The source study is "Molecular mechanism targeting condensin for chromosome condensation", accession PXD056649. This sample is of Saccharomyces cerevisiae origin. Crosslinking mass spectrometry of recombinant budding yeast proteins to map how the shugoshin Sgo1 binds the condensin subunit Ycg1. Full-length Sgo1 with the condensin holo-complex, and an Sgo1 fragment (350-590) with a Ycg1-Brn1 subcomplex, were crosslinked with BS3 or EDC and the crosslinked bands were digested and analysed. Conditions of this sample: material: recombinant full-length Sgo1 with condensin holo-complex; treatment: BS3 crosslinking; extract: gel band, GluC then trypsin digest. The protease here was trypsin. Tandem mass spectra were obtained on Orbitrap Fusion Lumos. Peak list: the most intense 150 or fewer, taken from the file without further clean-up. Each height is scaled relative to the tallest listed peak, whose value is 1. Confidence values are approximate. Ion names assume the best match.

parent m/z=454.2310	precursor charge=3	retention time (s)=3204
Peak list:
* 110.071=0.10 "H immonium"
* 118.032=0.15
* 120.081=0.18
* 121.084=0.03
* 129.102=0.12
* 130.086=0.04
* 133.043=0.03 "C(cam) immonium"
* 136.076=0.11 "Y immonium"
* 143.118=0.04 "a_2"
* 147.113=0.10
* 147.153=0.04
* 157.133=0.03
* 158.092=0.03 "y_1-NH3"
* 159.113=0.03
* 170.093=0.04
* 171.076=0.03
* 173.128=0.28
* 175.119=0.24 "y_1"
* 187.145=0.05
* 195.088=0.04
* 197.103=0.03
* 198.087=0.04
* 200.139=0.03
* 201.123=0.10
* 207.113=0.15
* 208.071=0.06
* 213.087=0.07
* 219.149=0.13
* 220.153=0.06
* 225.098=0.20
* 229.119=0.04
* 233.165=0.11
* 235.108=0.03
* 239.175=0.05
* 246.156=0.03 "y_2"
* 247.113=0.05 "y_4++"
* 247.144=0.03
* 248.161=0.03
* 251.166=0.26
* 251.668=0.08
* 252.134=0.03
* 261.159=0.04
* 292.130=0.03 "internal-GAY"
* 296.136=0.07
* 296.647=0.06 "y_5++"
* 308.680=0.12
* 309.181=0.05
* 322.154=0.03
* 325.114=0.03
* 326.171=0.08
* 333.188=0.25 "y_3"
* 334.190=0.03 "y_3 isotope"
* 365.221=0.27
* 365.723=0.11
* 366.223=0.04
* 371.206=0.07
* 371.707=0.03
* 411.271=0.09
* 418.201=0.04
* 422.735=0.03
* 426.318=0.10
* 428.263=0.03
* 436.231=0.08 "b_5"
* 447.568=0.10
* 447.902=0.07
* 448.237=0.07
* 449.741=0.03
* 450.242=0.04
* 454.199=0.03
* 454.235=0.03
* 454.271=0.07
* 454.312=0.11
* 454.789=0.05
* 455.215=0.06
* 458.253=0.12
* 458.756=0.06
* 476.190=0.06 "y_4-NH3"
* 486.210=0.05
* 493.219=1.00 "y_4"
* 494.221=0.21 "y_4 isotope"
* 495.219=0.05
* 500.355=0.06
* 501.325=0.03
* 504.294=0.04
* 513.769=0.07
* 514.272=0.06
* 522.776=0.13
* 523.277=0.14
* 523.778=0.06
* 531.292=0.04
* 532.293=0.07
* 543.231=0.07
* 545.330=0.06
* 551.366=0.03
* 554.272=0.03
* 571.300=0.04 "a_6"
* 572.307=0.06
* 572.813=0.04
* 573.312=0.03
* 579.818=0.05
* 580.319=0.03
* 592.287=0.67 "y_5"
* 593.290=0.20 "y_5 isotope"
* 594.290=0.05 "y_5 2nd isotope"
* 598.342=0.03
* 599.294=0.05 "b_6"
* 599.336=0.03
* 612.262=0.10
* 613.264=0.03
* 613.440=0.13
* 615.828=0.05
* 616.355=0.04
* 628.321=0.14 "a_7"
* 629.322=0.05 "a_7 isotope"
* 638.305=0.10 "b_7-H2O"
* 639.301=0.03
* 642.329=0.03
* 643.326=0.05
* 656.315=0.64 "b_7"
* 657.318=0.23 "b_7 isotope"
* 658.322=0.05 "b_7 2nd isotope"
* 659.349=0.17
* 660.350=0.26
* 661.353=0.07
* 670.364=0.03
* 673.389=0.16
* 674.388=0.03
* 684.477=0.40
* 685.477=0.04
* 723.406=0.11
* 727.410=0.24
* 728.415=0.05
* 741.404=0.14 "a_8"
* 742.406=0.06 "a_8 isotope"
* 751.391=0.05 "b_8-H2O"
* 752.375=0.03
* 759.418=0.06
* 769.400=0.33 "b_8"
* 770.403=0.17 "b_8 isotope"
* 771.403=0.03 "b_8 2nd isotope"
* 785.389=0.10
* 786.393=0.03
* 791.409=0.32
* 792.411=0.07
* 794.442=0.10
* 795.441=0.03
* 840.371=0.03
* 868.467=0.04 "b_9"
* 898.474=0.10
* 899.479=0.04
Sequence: IGHGAYGIVC(cam)SAR
Certainty: very high
PTMs: carbamidomethylation on C10
Molecular formula: C58H93N19O17S
Mass error: -0.4 ppm
Share of listed intensity explained: 38%
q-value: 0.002
Organism: Saccharomyces cerevisiae
Precursor neutral mass: 1359.671 Da
Cleavage: one end was not made by the enzyme
Stretches of unproven order: I1-A5